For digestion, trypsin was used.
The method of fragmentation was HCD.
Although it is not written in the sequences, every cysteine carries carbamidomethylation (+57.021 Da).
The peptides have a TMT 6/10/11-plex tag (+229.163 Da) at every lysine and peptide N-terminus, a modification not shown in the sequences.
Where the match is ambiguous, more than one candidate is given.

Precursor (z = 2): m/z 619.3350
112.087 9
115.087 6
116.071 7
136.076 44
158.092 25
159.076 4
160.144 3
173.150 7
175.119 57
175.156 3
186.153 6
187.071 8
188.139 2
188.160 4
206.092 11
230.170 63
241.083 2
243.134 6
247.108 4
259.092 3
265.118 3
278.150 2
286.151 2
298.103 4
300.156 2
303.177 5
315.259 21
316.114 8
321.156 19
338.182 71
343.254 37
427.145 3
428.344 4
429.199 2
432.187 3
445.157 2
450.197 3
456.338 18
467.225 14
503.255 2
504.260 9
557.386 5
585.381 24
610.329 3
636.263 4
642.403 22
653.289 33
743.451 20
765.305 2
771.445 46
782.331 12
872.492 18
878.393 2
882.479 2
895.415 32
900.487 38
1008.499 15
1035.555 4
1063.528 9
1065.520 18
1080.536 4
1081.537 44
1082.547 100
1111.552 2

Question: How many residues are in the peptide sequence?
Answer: Its length is 8 residues.

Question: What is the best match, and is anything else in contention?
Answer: LLEGEEYR [confident, 99%]

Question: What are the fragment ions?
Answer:
112.087  Imm-R-NH3
136.076  Imm-Y
158.092  y1-NH3
159.076  internal EG-CO
175.119  y1
187.071  internal EG
230.170  whole tag
241.083  internal EE-H2O
243.134  internal LE
259.092  internal EE
298.103  internal EGE-H2O
300.156  internal LEG
315.259  a1
316.114  internal EGE
321.156  y2-NH3
338.182  y2
343.254  b1
428.344  a2
429.199  internal LEGE
445.157  internal EGEE
450.197  y3-NH3
456.338  b2
467.225  y3
557.386  a3
585.381  b3
610.329  precursor-H2O++
636.263  y5-NH3
642.403  b4
653.289  y5
743.451  a5
765.305  y6-NH3
771.445  b5
782.331  y6
872.492  a6
878.393  y7-NH3
882.479  b6-H2O
895.415  y7
900.487  b6